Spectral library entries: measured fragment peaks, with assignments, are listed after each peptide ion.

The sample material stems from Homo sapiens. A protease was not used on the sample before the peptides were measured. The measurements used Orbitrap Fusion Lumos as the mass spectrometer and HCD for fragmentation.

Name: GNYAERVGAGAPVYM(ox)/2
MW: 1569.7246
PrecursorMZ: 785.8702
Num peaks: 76
110.071 2
110.142 2
111.808 1
113.179 2
127.086 2
129.066 3 GA internal
129.102 8
136.076 21 imm(Y)
138.067 3
138.072 3
152.056 4
166.053 44 y1
169.133 9 PV-CO internal
172.072 3 b2
178.215 5
180.127 2
183.998 3
196.868 2
197.129 12 PV internal
207.502 2
217.667 2
226.118 3 GAP internal
228.043 3
228.748 2
244.117 3
258.108 3
265.118 18 y2-CH4SO
312.090 3
329.116 100 y2
360.191 9 PVY internal
400.224 3
461.238 6 y4-CH4SO
523.755 5 b11²⁺
525.238 59 y4
539.243 3
548.416 3
558.281 3
568.725 3
569.365 3
572.278 6 b12²⁺
600.225 4
600.720 5
691.315 8 b6
697.346 4
703.344 3 b14²⁺
716.017 3
750.526 16
757.961 3
762.388 5 a7
767.431 5
788.365 3
790.385 5 b7
822.687 3
847.409 5 b8
875.438 5
887.438 3
890.445 7 a9
918.445 11 b9
955.241 3
975.458 12 b10
1018.508 59 a11
1029.472 3 b11-NH3
1046.501 94 b11
1071.560 5
1101.548 4
1135.560 3
1143.549 4 b12
1172.601 4 y12-CH4SO
1197.617 3
1214.627 60 a13
1236.604 5 y12
1242.460 4
1242.623 75 b13
1350.023 3
1377.696 16 a14
1405.683 16 b14
Probability: 98%

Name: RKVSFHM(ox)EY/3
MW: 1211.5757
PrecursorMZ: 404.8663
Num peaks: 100
110.071 11 imm(H)
115.087 2
119.049 2
120.081 6 imm(F)
129.102 8
132.102 2
136.076 36 imm(Y)
157.108 2
165.055 11
178.642 9
182.081 15 y1
183.635 3 b3-H2O²⁺
192.640 2 b3²⁺
197.129 3
215.139 4
221.104 3
243.150 4
247.108 5
248.035 3
252.482 3
264.174 2
268.177 2 b2-NH3
277.085 3
278.172 3
280.160 3
285.203 6 b2
293.113 5 y2-H2O
295.693 3
301.495 4
312.534 2
313.844 4
318.210 3
318.539 6
323.175 2
323.509 2
324.214 23
335.177 4
341.543 3
344.507 2
346.219 3
354.157 2 SFH-H2O internal
355.219 3
355.549 15
355.710 3
356.210 3
356.235 2
361.225 12
361.554 22
361.909 17
362.195 4
364.222 31
367.228 100
368.198 4
369.211 2 b6-H2O²⁺
369.231 4
369.707 5 b6-NH3²⁺
372.167 2 SFH internal
375.699 3
377.528 4
378.219 45 b6²⁺
382.713 2
383.532 5 precursor-CH4SO³⁺
384.912 2
391.225 5
393.244 16
396.709 4
397.228 2
398.920 12
399.250 24
407.767 3
410.734 2
417.246 2
419.738 17
428.744 2
437.740 2
451.737 11 b7²⁺
468.299 3
468.794 2
470.262 6
475.255 2
476.812 2
477.304 5
484.260 7
493.264 3
502.262 3
516.258 4 b8²⁺
518.824 2
524.307 2
525.264 2
530.331 4
532.820 6
541.826 4
550.337 2
590.378 4 a5
598.368 2
598.870 2
618.373 4 b5
658.426 5
727.441 2 a6
755.432 6 b6
Probability: 99%

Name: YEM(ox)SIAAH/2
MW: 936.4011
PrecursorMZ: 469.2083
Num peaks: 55
110.071 27 imm(H)
112.050 4
114.076 4
120.081 5
127.086 5
129.066 6
129.102 55
132.102 20
136.076 100 imm(Y)
143.118 11
147.043 7
147.113 7
153.092 6
155.081 14
156.077 54 y1
171.076 10
172.108 6
173.128 13 SI-CO internal
178.213 7
178.220 11
182.081 11
185.165 10
187.107 20
192.232 7
201.123 7 SI internal
202.086 8
209.103 12 y2-H2O
219.134 33
221.092 6
226.119 7
227.113 14 y2
240.135 8
244.129 15
262.120 7
265.118 66 a2
275.124 14
283.140 9
293.113 35 b2
298.151 29 y3
299.610 6
352.179 8
376.835 8
396.722 7
411.235 14 y4
460.247 26
498.267 33 y5
581.304 21 y6-CH4SO
603.229 15
621.237 24
645.302 25 y6
692.316 7
702.295 14
710.345 15 y7-CH4SO
720.304 15
774.348 12 y7
Probability: 99%

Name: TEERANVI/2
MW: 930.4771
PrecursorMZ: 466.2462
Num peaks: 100
110.071 6
115.087 2
116.071 1
120.081 1
129.102 7
132.102 24 y1
136.076 3
140.071 5
147.076 1
166.061 2
168.065 4
170.045 2
178.214 2
185.092 4
186.123 3
187.072 1
195.113 2
203.092 1
203.103 28 a2
207.124 5
213.087 2 b2-H2O
213.123 8
215.116 7
217.082 1
218.150 2
223.108 2
227.114 2
229.118 2
231.097 14 b2
231.170 7 y2
235.119 8
244.140 2
249.645 2
263.642 23
269.161 8
269.658 1
283.656 3
307.648 1
310.175 5
312.169 8
319.649 1
328.653 2
332.184 14
337.167 3
342.159 5 b6-H2O²⁺
351.164 15 b6²⁺
356.134 2
363.023 2
366.213 11
369.182 1
371.266 2
378.188 3
386.704 9
386.713 10
400.712 15
407.231 1
409.717 10
429.224 12
433.087 2
448.737 2
457.253 2
471.231 10 ERAN internal
516.239 4 b4
525.278 1
526.278 3
538.309 10
542.304 7
559.286 2 a5
566.304 54
570.298 6
572.351 5 y5
582.262 2
586.332 5
587.279 6 b5
600.276 4
604.307 1
623.329 2
663.358 7
671.351 2
673.326 10 a6
680.347 1
683.314 4 b6-H2O
683.384 3 y6-H2O
684.299 4 b6-NH3
684.370 7 y6-NH3
688.379 2
699.344 2
701.321 100 b6
701.394 46 y6
703.315 3
720.388 2
754.384 2
772.395 48 a7
772.477 2
782.377 3 b7-H2O
783.370 3 b7-NH3
800.390 41 b7
812.423 2 y7-H2O
813.410 3 y7-NH3
830.436 13 y7
Probability: 99%

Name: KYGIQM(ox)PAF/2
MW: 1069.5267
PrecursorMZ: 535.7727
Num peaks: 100
110.071 10
115.087 8
120.081 24 imm(F)
129.102 18
132.102 16
136.076 76 imm(Y)
141.102 12
159.076 5
166.086 39 y1
167.055 7
169.097 22
185.165 6
192.077 5
197.092 4
209.103 28
213.160 7
215.139 3
237.124 6 y2
237.135 5
239.095 3
239.114 3
241.107 3
243.133 3
245.095 8
249.159 6
276.101 4
292.165 4 b2
295.165 28
299.062 35
299.171 4 GIQ internal
300.192 5
306.040 4
308.172 10
314.676 3
316.132 3 M(ox)PA internal
320.056 3
324.155 6
334.176 38 y3
337.187 7
352.161 6
353.218 6
355.188 5
359.028 5
360.181 3 b6-H2O²⁺
360.672 6 b6-NH3²⁺
361.150 4
362.065 17
369.186 81 b6²⁺
380.156 9
382.193 4
407.235 6
409.220 3
415.037 15
417.214 3 y4-CH4SO
417.712 4 b7²⁺
421.231 3
423.199 64
434.276 4 a4
437.214 11
439.231 4
446.206 10 GIQM(ox) internal
460.219 3
462.271 8 b4
465.246 6
481.212 7 y4
493.240 5
495.258 3
503.108 7
503.770 3 precursor-CH4SO²⁺
508.288 28
561.227 13
572.319 3 b5-H2O
573.302 4 b5-NH3
590.330 41 b5
607.254 3
609.263 6
616.346 3
637.295 6
644.264 11
645.372 4
656.341 3
662.274 32
673.367 31 b6-CH4SO
699.382 3
703.336 4
709.371 3 a6
719.353 4 b6-H2O
720.339 8 b6-NH3
731.331 11
737.365 91 b6
747.363 31
757.347 6
763.381 13
775.358 100
841.455 13 b8-CH4SO
877.461 3 a8
878.450 4
905.456 22 b8
910.426 14
938.422 35
Probability: 99%